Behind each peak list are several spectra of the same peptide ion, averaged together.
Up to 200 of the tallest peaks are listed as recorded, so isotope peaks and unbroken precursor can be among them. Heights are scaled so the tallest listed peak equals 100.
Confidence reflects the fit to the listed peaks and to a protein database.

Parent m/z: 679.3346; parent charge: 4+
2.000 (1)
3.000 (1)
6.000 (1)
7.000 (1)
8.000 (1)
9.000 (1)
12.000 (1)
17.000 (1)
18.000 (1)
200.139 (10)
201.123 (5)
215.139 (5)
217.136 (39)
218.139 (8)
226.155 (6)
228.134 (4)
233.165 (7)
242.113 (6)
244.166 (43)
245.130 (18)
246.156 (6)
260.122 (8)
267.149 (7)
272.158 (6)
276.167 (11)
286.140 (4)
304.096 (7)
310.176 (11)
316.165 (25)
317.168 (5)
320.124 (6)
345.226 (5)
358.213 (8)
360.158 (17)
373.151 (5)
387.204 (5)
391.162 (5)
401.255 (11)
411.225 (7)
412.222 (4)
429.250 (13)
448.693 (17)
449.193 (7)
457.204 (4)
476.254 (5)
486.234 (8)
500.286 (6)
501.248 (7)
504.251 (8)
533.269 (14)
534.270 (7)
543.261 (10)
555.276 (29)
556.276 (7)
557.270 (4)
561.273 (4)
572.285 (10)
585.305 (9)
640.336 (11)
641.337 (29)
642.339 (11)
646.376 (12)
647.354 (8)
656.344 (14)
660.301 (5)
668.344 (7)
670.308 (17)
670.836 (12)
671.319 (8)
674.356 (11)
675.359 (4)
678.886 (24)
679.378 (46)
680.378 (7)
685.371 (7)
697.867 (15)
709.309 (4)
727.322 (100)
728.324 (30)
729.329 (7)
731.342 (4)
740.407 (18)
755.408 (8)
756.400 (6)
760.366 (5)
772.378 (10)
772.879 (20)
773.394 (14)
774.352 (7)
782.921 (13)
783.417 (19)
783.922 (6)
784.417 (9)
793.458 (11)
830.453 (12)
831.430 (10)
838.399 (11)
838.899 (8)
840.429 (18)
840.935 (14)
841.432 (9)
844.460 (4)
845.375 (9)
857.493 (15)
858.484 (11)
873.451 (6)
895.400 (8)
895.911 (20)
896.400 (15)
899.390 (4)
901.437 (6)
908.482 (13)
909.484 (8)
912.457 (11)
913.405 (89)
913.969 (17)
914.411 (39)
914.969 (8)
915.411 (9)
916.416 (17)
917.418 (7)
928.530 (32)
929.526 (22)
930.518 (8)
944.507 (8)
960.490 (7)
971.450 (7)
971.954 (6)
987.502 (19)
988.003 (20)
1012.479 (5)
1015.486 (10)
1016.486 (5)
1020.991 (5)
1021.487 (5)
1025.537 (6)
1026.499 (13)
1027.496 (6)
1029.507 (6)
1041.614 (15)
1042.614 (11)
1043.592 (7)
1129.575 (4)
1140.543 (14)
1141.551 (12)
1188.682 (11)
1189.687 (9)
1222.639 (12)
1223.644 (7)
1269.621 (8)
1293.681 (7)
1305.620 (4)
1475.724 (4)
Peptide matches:
  AVTGTMLVAAMKEDGVNIWGDGSTYK (prob. 0.90)
Mods: none
Elemental formula: C118H188N30O39S2
From protein: Argininosuccinate synthase (argG, P0A6E4)
Residues whose order the peaks leave open: A1-T3, G4-M6, A10-G15, G22-S23, Y25-K26
Explained peaks:
m/z 242.113: int TGT-H2O
m/z 244.166: a(3)
m/z 260.122: int TGT
m/z 272.158: b(3)
m/z 310.176: y(2)
m/z 391.162: int TGTM
m/z 411.225: y(3)
m/z 412.222: b(5)-H2O
m/z 448.693: y(8)-NH3 2+
m/z 449.193: y(8)-NH3 2+ isotope
m/z 457.204: y(8) 2+
m/z 533.269: a(6)
m/z 534.270: a(6) isotope
m/z 543.261: b(6)-H2O
m/z 555.276: y(5)
m/z 556.276: y(5) isotope
m/z 557.270: y(5) 2nd isotope
m/z 561.273: b(6)
m/z 656.344: b(7)-H2O
m/z 670.308: y(6)
m/z 671.319: y(6) isotope
m/z 674.356: b(7)
m/z 675.359: b(7) isotope
m/z 709.309: y(7)-H2O
m/z 727.322: y(7)
m/z 728.324: y(7) isotope
m/z 729.329: y(7) 2nd isotope
m/z 755.408: b(8)-H2O
m/z 756.400: b(8)-H2O isotope
m/z 844.460: b(9)
m/z 895.400: y(8)-H2O
m/z 896.400: y(8)-NH3
m/z 913.405: y(8)
m/z 914.411: y(8) isotope
m/z 915.411: y(8) 2nd isotope
m/z 971.450: y(18) 2+
m/z 971.954: y(18) 2+ isotope
m/z 1012.479: y(19)-NH3 2+
m/z 1020.991: y(19) 2+
m/z 1021.487: y(19) 2+ isotope
m/z 1026.499: y(9)
m/z 1027.496: y(9) isotope
m/z 1140.543: y(10)
m/z 1141.551: y(10) isotope
m/z 1475.724: b(15)

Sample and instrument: Sample source (organism): Escherichia coli. Fragmentation method: HCD.